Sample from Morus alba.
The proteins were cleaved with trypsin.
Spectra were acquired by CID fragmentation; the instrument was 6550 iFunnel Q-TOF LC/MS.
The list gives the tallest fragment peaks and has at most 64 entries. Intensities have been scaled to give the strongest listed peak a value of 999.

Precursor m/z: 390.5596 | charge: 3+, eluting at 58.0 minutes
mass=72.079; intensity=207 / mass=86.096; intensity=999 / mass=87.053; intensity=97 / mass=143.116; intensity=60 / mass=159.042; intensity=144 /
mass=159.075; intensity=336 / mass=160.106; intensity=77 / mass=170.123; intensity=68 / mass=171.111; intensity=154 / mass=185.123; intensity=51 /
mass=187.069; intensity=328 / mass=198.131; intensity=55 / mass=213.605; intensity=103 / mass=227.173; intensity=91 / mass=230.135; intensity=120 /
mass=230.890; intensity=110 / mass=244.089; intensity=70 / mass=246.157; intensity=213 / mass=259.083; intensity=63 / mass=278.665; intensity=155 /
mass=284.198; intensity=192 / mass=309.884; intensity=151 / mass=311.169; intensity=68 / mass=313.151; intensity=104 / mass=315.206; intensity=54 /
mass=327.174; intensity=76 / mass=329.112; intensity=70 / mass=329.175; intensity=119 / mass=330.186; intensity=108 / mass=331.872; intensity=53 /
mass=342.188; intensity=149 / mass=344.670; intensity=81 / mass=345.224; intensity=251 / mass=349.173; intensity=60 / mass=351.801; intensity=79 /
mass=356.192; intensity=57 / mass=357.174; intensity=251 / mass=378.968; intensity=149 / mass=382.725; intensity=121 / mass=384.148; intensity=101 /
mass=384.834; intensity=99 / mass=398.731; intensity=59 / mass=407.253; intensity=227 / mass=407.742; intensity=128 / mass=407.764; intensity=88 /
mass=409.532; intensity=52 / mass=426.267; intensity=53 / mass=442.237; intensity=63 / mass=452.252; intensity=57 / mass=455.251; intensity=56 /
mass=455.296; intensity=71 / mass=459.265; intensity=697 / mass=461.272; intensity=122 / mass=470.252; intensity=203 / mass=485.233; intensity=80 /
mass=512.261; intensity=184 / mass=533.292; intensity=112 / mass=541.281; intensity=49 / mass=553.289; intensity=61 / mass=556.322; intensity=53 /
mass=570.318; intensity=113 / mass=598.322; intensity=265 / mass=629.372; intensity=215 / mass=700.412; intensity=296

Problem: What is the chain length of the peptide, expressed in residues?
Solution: 12 residues.

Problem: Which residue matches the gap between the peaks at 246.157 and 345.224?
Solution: A difference of 99.067 is observed; it matches valine (V), residue mass 99.068.

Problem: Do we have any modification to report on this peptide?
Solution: No, none.

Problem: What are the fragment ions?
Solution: 72.08 (imm(V)), 86.10 (imm(L/I)), 143.12 (internal GI-CO), 159.08 (a2), 171.11 (internal GI), 187.07 (b2), 227.17 (internal II), 230.14 (y4 2+), 244.09 (b3), 246.16 (y2), 284.20 (internal GII), 345.22 (y3), 356.19 (internal AGLN), 357.17 (b4), 398.73 (y8-NH3 2+), 407.25 (y8 2+), 442.24 (y4-NH3), 452.25 (b5-H2O), 459.27 (y4), 470.25 (b5), 570.32 (a7), 598.32 (b7), 629.37 (y6), 700.41 (y7)

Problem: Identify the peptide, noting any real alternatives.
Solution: DAGIIAGLNVAR
Est. probability: 99%